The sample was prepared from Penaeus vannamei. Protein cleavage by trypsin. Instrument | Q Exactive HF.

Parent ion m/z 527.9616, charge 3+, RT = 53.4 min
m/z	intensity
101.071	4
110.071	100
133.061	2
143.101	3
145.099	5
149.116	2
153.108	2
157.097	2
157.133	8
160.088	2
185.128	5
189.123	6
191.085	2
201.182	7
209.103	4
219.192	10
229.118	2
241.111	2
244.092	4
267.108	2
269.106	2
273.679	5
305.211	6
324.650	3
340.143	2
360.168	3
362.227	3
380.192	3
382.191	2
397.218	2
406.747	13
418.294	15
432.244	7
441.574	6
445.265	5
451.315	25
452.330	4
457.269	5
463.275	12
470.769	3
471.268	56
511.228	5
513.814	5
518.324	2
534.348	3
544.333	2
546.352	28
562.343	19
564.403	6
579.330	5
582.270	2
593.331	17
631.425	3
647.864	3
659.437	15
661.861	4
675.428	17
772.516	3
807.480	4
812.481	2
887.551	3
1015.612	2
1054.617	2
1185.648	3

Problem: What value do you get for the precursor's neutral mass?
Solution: 1580.863 Da. Working: subtract the proton mass 1.00728 from the m/z, then multiply by 3.

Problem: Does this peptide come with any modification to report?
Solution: Yes, modified as follows: an iTRAQ 8-plex tag on the N-terminus.

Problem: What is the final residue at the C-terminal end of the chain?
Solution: Glycine [G].

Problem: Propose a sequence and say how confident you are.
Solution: [iTRAQ8plex]-GTVIHELMHAIG [0.99]

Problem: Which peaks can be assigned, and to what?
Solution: 110.071 (imm H), 157.133 (internal AI-CO), 185.128 (internal AI), 189.123 (y2), 209.103 (internal HA), 241.111 (internal MH-CO), 267.108 (internal HE), 269.106 (internal MH), 305.211 (whole tag), 340.143 (internal MHA), 362.227 (b1), 380.192 (internal IHE), 382.191 (internal LMH), 397.218 (y4), 406.747 (b5^2), 445.265 (b2-H2O), 463.275 (b2), 471.268 (b6^2), 511.228 (internal HELM), 534.348 (a3), 544.333 (b3-H2O), 562.343 (b3), 593.331 (b8^2), 661.861 (b9^2), 675.428 (b4), 812.481 (b5), 1054.617 (b7), 1185.648 (b8)

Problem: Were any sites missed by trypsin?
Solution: There are none.

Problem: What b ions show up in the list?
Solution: b1, b2, b3, b4, b5, b6, b7, b8 and b9.

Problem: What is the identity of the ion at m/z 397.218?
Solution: Ion y4 is the peak at m/z 397.218: the last 4 residues (HAIG), charge 1+.